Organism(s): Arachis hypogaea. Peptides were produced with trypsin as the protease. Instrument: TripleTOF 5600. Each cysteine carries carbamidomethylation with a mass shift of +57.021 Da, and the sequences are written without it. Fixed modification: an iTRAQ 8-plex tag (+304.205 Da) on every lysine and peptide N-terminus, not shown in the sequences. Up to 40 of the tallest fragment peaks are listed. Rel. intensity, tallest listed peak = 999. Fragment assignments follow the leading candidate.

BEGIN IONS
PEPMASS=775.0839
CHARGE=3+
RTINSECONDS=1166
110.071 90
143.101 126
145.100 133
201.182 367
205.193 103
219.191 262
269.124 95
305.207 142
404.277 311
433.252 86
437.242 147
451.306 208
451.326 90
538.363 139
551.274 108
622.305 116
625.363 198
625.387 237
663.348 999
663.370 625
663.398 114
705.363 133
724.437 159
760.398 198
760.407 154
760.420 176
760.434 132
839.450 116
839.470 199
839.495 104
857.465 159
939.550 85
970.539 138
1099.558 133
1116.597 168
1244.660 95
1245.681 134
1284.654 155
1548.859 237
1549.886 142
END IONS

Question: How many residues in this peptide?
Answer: Residues: 17.

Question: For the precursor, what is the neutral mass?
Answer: The neutral mass is 2322.230 Da, from (m/z − 1.00728) × 3.

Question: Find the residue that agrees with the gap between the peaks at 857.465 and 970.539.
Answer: Peak-to-peak difference 113.074; matches leucine or isoleucine (L/I), residue mass 113.084.

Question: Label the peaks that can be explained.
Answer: y(1) +K (451.326) | y(3) +SS (625.387) | y(4) +V (724.437) | y(5) +D (839.470) | b(1) +V (404.277) | b(4) +SGD (663.370) | b(5) +P (760.420) | b(6) +P (857.465) | b(7) +L (970.539) | b(10) +ENA (1284.654) | b(6)-H2O (839.450)

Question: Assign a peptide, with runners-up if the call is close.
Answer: VSGDPPLENATVDVSSK [99%]

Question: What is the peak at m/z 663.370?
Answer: The peak at m/z 663.370 is the ion b(4), which here means the first 4 residues (VSGD), charge 1+.

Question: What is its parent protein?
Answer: UDP-glucuronate decarboxylase (Ahy_A08g039409, A0A445BW80), residues 317 to 333 (shared; other genes: 1).

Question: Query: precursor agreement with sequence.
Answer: Compared with the calculated m/z (775.0916), the error amounts to -9.9 ppm.

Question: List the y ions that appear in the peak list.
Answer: y1, y3, y4 and y5.